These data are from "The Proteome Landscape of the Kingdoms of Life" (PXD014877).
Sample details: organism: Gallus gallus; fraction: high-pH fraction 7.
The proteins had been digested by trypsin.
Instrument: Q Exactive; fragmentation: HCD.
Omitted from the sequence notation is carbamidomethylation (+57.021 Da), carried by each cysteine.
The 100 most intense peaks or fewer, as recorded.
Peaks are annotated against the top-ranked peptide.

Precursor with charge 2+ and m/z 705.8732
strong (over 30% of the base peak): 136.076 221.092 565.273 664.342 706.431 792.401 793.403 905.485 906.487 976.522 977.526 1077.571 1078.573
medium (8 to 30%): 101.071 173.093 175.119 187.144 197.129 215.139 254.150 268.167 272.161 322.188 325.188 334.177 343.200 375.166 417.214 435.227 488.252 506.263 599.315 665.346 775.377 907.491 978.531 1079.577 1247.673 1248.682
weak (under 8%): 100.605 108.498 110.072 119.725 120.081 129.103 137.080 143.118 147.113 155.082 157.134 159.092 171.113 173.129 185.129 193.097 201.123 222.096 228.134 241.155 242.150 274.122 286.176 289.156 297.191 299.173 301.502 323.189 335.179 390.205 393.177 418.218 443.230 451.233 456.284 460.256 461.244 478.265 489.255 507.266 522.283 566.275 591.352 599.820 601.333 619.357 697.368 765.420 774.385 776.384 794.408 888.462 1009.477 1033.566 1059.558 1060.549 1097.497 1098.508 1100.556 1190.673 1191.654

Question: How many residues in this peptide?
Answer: 12 residues long.

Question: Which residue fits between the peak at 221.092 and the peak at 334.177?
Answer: Gap of 113.085 observed, consistent with residue mass 113.084 for leucine or isoleucine (L/I).

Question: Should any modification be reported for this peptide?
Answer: None to report.

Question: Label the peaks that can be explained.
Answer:
175.119 → y1
322.188 → y2
451.233 → y3
565.273 → y4
664.342 → y5
792.401 → y6
905.485 → y7
976.522 → y8
1077.571 → y9
1247.673 → y11
221.092 → b2
334.177 → b3
435.227 → b4
506.263 → b5
774.385 → y6-H2O
775.377 → y6-NH3
888.462 → y7-NH3
1059.558 → y9-H2O
1060.549 → y9-NH3
417.214 → b4-H2O
488.252 → b5-H2O
601.333 → b6-H2O
193.097 → a2
478.265 → a5
143.118 → internal-GL-CO
155.082 → internal-TA-H2O
157.134 → internal-AL-CO
171.113 → internal-GL
173.093 → internal-TA
185.129 → internal-AL
187.144 → internal-LT-CO
197.129 → internal-LT-H2O
215.139 → internal-LT
228.134 → internal-QV
242.150 → internal-LQ
254.150 → internal-GLT-H2O
268.167 → internal-LTA-H2O
272.161 → internal-GLT
286.176 → internal-LTA
343.200 → internal-GLTA
101.071 → Q immonium
120.081 → F immonium
136.076 → Y immonium
137.080 → Y immonium isotope
222.096 → b2 isotope
323.189 → y2 isotope
335.179 → b3 isotope
418.218 → b4-H2O isotope
489.255 → b5-H2O isotope
507.266 → b5 isotope
566.275 → y4 isotope
665.346 → y5 isotope
776.384 → y6-NH3 isotope
793.403 → y6 isotope
794.408 → y6 2nd isotope
906.487 → y7 isotope
907.491 → y7 2nd isotope
977.526 → y8 isotope
978.531 → y8 2nd isotope
1078.573 → y9 isotope
1079.577 → y9 2nd isotope
1248.682 → y11 isotope

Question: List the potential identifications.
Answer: YGLTALQVNEFR - near certain

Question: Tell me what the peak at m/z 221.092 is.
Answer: mz=221.092; ion=b2; description=the first 2 residues (YG), charge 1+

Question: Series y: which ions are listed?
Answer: y1, y2, y3, y4, y5, y6, y7, y8, y9 and y11.

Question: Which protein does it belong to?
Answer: ATP binding cassette subfamily G member 2 (ABCG2, A0A8V0ZF15, Gallus gallus), residues 638 to 649; the same sequence is also encoded elsewhere (other genes: 1).